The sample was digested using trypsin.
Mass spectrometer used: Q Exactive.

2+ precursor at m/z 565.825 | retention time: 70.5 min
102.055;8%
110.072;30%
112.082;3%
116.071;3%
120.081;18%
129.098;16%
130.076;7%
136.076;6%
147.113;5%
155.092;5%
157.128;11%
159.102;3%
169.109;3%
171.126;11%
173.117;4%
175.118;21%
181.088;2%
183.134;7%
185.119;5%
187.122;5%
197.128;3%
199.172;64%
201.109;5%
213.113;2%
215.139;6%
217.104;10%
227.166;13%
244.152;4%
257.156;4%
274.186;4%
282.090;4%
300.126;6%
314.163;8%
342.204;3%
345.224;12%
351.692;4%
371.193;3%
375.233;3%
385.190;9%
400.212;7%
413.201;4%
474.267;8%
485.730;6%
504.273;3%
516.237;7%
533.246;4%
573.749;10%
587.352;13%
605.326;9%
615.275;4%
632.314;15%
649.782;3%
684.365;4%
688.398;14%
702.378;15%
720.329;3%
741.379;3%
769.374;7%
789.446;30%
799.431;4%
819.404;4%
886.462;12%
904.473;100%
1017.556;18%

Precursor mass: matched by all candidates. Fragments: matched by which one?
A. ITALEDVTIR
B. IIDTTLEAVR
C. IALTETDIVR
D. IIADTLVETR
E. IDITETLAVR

Option B. b and y ions matched to peaks: 3 for A, 10 for B, 3 for C, 4 for D and 7 for E.

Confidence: 99%
Fragment matches:
mz,ion
904.473,y8
789.446,y7
175.118,y1
1017.556,y9
688.398,y6
587.352,y5
886.462,y8-H2O
345.224,y3
474.267,y4
102.055,Imm-E
274.186,y2
342.204,b3